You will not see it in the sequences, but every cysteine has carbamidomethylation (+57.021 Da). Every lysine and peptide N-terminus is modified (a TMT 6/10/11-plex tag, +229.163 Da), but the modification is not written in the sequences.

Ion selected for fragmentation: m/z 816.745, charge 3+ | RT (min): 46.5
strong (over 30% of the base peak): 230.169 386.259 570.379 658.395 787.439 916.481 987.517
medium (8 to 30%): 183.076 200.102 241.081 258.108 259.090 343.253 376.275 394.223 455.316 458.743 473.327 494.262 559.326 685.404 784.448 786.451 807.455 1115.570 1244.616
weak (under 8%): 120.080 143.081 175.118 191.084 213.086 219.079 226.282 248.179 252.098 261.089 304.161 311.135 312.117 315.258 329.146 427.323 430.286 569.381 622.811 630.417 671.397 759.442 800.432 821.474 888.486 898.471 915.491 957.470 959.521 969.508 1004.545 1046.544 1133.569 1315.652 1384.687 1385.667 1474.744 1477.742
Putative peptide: LSEVEEAQEASMETDPKP
Reliability: 99%
Alternative assignments: -
Modifications: only the fixed ones | Molecular formula: C98[13C]8H172N22[15N]2O39S | Explained intensity: 75% | Backbone bonds with an ion: 16 of 17 | Protein's organism: Homo sapiens | Observed mass: 2447.213 Da | Stretches of unproven order: K17-P18
Annotated peaks: y2 (473.327) | y3 (570.379) | y4 (685.404) | y5 (786.451) | y6 (915.491) | y7 (1046.544) | y8 (1133.569) | b1 (343.253) | b2 (430.286) | b3 (559.326) | b4 (658.395) | b5 (787.439) | b6 (916.481) | b7 (987.517) | b8 (1115.570) | b9 (1244.616) | b10 (1315.652) | y2-18 (455.316) | b6-18 (898.471) | b7-18 (969.508) | b11-18 (1384.687) | b11-17 (1385.667) | a1 (315.258) | a5 (759.442) | a6 (888.486) | a7 (959.521) | internal SM-28 (191.084) | internal AQ (200.102) | internal DP (213.086) | internal SM (219.079) | internal EE-18 (241.081) | internal QE (258.108) | internal EE (259.090) | internal ME (261.089) | internal EAQ-18 (311.135) | internal EAQ (329.146) | intact tag (230.169)

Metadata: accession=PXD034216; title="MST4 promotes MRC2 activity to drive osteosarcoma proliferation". In terms of species, the sample is from Homo sapiens. Recorded for this sample: strain: SaOS-2; material: osteosarcoma cells; tmt mix: MST4 overexpression and empty vector control, three replicates each. The protein sample was treated with trypsin for digestion. Spectra from Orbitrap Fusion, fragmentation method HCD.